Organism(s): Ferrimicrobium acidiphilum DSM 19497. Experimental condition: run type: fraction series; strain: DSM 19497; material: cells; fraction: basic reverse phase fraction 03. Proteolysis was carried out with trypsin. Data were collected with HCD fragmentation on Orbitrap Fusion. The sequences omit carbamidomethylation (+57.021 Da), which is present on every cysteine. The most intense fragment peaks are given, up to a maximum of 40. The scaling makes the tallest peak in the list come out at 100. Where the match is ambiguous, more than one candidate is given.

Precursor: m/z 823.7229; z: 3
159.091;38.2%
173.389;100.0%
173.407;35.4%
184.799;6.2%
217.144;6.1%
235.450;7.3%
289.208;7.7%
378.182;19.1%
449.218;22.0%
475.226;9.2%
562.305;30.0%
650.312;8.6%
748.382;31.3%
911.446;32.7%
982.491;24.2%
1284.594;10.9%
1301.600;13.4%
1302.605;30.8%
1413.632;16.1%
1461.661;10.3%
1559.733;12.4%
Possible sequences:
* VGGFNPALDSVEDWAYWIACAK, 90%
Mods: only the fixed ones; Calculated monoisotopic mass: 2468.1471 Da; Error: -0.1 ppm; Explained intensity: 49%; Backbone bonds with an ion: 8 of 21; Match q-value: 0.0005; Protein: Putative glycosyltransferase EpsJ (epsJ, A0A0D8FWB5)
Ions assigned: [(378.182, "y3"), (449.218, "y4"), (562.305, "y5"), (748.382, "y6"), (911.446, "y7"), (982.491, "y8"), (475.226, "b5"), (1301.600, "b13"), (1284.594, "b13-NH3"), (159.091, "W immonium")]